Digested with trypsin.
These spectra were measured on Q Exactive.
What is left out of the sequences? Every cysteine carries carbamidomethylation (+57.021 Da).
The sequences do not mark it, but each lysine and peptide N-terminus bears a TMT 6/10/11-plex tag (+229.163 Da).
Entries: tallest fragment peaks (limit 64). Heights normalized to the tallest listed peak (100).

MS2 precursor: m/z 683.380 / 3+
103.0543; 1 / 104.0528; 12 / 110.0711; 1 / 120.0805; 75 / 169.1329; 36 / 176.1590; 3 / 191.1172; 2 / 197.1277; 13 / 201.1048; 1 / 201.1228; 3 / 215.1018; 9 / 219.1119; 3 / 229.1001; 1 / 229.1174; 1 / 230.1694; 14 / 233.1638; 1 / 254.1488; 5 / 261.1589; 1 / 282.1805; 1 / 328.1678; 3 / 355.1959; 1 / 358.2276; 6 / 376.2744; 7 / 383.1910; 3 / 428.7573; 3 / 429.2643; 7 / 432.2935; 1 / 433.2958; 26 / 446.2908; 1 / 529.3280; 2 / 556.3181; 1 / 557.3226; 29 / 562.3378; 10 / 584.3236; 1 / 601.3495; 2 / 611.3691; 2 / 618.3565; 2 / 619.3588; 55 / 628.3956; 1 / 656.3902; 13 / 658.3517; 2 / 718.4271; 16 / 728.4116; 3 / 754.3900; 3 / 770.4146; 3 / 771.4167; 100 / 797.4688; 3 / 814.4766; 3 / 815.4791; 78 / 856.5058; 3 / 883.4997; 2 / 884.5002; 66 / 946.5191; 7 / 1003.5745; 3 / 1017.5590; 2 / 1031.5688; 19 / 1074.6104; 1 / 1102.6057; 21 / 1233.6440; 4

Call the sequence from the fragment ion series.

Precursor neutral mass is 2047.118 Da (m/z 683.380, charge state 3+).

y series, C-terminal residue first, counted from water plus a proton (19.018):
y1 376.2744: +357.2566 = K(+229.16)
y2 433.2958: +57.0214 = G
y3 562.3378: +129.0420 = E
y4 619.3588: +57.0210 = G
y5 718.4271: +99.0683 = V
y6 815.4791: +97.0520 = P
y7 946.5191: +131.0400 = M
y8 1017.5590: +71.0399 = A
The last y ion falls 1030.57 short of MH+, which corresponds to a gap of unknown composition

b series, N-terminal residue first, counted from a proton (1.007):
b1 358.2276: +357.2203 = Q with the terminal +229.16
b2 429.2643: +71.0367 = A
b3 557.3226: +128.0583 = Q
b4 656.3902: +99.0676 = V
b5 771.4167: +115.0265 = D
b6 884.5002: +113.0835 = L/I
b7 1031.5688: +147.0686 = F
b8 1102.6057: +71.0369 = A
b9 1233.6440: +131.0383 = M

The matched sequence, QAQVDIFAMPVGEGK, has a theoretical mass of 2047.118 Da. Caveat: nothing in these steps tells L from I.

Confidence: 99%
Peak assignments:
y1 376.2744
y2 433.2958
y3 562.3378
y4 619.3588
y5 718.4271
y6 815.4791
y7 946.5191
y8 1017.5590
b1 358.2276
b2 429.2643
b3 557.3226
b4 656.3902
b5 771.4167
b6 884.5002
b7 1031.5688
b8 1102.6057
b9 1233.6440
y4-H2O 601.3495
y6-H2O 797.4688
b5-NH3 754.3900
a3 529.3280
a4 628.3956
a6 856.5058
a7 1003.5745
a8 1074.6104
internal-PV-CO 169.1329
internal-FA-CO 191.1172
internal-PV 197.1277
internal-MP-CO 201.1048
internal-DI-CO 201.1228
internal-VD 215.1018
internal-FA 219.1119
internal-MP 229.1001
internal-DI 229.1174
internal-IF-CO 233.1638
internal-PVG 254.1488
internal-IF 261.1589
internal-MPV 328.1678
internal-PVGE 383.1910
immonium M 104.0528
immonium F 120.0805
whole tag 230.1694